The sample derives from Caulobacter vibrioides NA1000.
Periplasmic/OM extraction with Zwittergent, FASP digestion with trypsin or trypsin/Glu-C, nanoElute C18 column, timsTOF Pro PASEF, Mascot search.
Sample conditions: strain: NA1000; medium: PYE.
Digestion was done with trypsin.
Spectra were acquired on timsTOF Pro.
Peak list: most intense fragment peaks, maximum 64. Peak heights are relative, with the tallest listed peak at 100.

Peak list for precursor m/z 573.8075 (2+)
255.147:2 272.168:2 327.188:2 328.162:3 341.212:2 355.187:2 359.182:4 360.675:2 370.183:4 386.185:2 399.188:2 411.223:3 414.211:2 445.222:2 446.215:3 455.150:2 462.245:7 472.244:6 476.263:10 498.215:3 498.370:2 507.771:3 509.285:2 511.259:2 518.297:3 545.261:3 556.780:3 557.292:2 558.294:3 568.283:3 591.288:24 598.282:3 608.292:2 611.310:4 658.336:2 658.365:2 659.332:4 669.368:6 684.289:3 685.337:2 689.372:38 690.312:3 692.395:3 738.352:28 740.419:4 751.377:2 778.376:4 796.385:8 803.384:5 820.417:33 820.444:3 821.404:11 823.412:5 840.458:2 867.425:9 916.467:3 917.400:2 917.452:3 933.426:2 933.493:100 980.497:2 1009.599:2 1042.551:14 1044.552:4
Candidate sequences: {"NVLMNLWTR": "99%"}
Modifications: none
Calculated mass: 1145.6015 Da
Mass error: -1.0 ppm
Explained intensity: 45%
Organism: Caulobacter vibrioides
Measured neutral mass: 1145.600 Da
Residues whose order the peaks leave open: N1-V2, N5-L6, W7-R9
Peak identities: y7 933.49, y5 689.37, y6 820.42, y3 462.25, y6-17 803.38, y7-17 916.47, y4-17 558.29, int(NLW) 414.21, y3-17 445.22